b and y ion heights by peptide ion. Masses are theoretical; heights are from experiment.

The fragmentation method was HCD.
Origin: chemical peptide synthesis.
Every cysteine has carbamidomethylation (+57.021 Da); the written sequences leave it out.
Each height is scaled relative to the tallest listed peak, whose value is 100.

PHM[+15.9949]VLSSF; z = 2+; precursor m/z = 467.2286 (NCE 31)
166.086=100 (y1)
235.119=31 (b2)
241.115=6 (b4²⁺)
253.118=56 (y2)
382.154=42 (b3)
453.234=9 (y4)
481.223=54 (b4)
594.307=23 (b5)
681.339=8 (b6)

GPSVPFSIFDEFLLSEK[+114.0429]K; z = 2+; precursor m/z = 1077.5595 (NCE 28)
155.081=4 (b2)
242.114=18 (b3)
341.182=16 (b4)
389.251=11 (y2)
518.293=6 (y3)
585.303=3 (b6)
605.325=21 (y4)
672.335=2 (b7)
718.409=14 (y5)
785.419=5 (b8)
831.493=6 (y6)
907.472=100 (y14²⁺)
957.006=14 (y15²⁺)
978.562=7 (y7)
1000.522=3 (y16²⁺)
1047.515=2 (b10)
1107.604=10 (y8)
1222.631=7 (y9)
1369.700=25 (y10)
1436.710=3 (b13)
1482.784=8 (y11)
1569.816=10 (y12)
1716.884=4 (y13)
1813.937=44 (y14)

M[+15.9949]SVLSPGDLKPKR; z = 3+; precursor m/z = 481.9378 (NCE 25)
175.119=4 (y1)
235.075=23 (b2)
321.227=14 (y5²⁺)
334.143=24 (b3)
400.267=11 (y3)
407.251=1 (y7²⁺)
447.227=3 (b4)
455.777=60 (y8²⁺)
499.293=70 (y9²⁺)
528.362=3 (y4)
534.259=1 (b5)
555.835=100 (y10²⁺)
605.369=44 (y11²⁺)
641.446=2 (y5)
648.885=23 (y12²⁺)
803.360=1 (b8)
813.494=1 (y7)
910.547=4 (y8)
997.579=2 (y9)

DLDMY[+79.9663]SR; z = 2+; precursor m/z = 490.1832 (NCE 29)
175.119=23 (y1)
229.118=22 (b2)
262.151=6 (y2)
344.145=8 (b3)
505.181=18 (y3)
636.221=33 (y4)
751.248=100 (y5)

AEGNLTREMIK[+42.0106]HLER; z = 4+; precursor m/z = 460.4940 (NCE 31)
175.119=26 (y1)
201.087=33 (b2)
277.656=41 (y4²⁺)
304.162=17 (y2)
362.709=27 (y5²⁺)
417.246=43 (y3)
419.251=6 (y6²⁺)
452.247=7 (y10³⁺)
489.942=19 (y11³⁺)
527.956=17 (y12³⁺)
546.963=99 (y13³⁺)
554.305=100 (y4)
589.977=17 (y14³⁺)
627.343=18 (y9²⁺)
677.867=72 (y10²⁺)
724.410=56 (y5)
734.409=59 (y11²⁺)
791.430=7 (y12²⁺)
819.941=18 (y13²⁺)
837.494=13 (y6)

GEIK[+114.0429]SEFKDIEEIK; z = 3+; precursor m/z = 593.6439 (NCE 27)
147.113=10 (y1)
187.071=29 (b2)
260.197=22 (y2)
300.155=5 (b3)
389.239=3 (y3)
437.748=7 (y7²⁺)
511.282=18 (y8²⁺)
518.282=5 (y4)
542.293=4 (b4)
574.783=3 (b9²⁺)
619.319=39 (y10²⁺)
631.366=5 (y5)
695.846=2 (b11²⁺)
740.388=100 (y11²⁺)
746.393=22 (y6)
758.368=3 (b6)
760.367=6 (b12²⁺)
796.930=96 (y12²⁺)
861.451=4 (y13²⁺)
874.488=4 (y7)
1021.556=3 (y8)
1150.599=2 (y9)
1237.631=8 (y10)